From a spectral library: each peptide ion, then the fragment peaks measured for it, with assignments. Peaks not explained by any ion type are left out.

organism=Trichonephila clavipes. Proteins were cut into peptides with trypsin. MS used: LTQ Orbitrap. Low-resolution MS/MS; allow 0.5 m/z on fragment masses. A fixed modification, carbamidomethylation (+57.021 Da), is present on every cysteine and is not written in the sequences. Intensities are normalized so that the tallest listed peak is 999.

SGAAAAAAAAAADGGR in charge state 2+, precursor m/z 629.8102
289.33 251 y3
340.19 63 b5-H2O
358.26 55 b5
404.27 862 y4
411.24 135 b6-H2O
429.20 144 b6
475.23 903 y5
482.35 175 b7-H2O
500.26 216 b7
528.26 95 y6-H2O
546.47 999 y6
571.29 440 b8
599.38 79 y7-H2O
617.32 731 y7
620.91 195 precursor-H2O++
642.33 263 b9
688.51 492 y8
713.33 890 b10
759.48 385 y9
766.34 98 b11-H2O
784.38 902 b11
830.49 281 y10
855.30 913 b12
901.43 195 y11
972.58 85 y12
Assignment confidence: confident